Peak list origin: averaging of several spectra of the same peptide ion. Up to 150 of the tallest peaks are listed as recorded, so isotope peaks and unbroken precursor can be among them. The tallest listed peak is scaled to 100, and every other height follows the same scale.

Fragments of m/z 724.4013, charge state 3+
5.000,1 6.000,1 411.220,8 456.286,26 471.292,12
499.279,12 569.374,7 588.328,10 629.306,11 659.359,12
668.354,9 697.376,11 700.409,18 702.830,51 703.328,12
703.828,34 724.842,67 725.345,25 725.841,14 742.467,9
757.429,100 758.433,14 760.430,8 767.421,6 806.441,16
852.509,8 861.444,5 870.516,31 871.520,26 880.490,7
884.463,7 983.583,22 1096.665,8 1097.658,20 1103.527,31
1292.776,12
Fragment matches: 456.286 y4, 569.374 y5 +L, 700.409 y6 +M, 757.429 y7 +G, 870.516 y8 +L, 659.359 b6, 1103.527 b11, 758.433 y7 isotope, 871.520 y8 isotope
Proposed peptide: ALLFVDNSGADVVLGMLPLAR (very likely, 90%)
Chemical formula: C98H163N25O28S; Calculated mass: 2170.1820 Da; Matched intensity: 40%; Backbone bonds with an ion: 7 of 20

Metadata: Organism: Zea mays. Precursors were fragmented using CID.